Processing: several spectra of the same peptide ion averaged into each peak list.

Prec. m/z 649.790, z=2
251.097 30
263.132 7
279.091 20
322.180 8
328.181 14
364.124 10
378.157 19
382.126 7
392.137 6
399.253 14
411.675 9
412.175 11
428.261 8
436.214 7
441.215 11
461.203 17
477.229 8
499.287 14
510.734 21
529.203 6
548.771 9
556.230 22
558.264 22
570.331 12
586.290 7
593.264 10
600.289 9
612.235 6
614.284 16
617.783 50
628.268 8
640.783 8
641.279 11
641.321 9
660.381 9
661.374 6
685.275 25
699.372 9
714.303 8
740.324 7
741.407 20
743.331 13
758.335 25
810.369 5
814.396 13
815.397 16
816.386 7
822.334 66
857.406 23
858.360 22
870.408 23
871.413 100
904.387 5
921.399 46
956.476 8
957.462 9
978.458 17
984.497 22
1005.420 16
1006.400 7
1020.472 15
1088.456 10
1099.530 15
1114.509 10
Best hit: DYVVHEDFM(+15.99)K, probability 99%
Elemental formula: C58H83N13O19S
Share of listed intensity explained: 54%
Cleavages seen: 7 of 9
Annotated peaks: 822.334: y6; 617.783: p-64^2; 921.399: y7; 251.097: a2; 685.275: y5; 758.335: y6-64; 857.406: y7-64; 556.230: y4; 858.360: b7; 510.734: y8^2; 279.091: b2; 378.157: b3; 461.203: y7^2; 1005.420: b8; 614.284: b5; 1020.472: y8; 743.331: b6; 441.215: y3; 641.279: p-17^2; 1088.456: b9-64; 364.124: HED-18 internal; 411.675: y6^2; 477.229: b4; 956.476: y8-64; 640.783: p-18^2; 382.126: HED internal; 586.290: a5; 529.203: HEDF internal; 392.137: EDF internal; 904.387: y7-17

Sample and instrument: Source species: Zea mays. Fragmentation method: CID.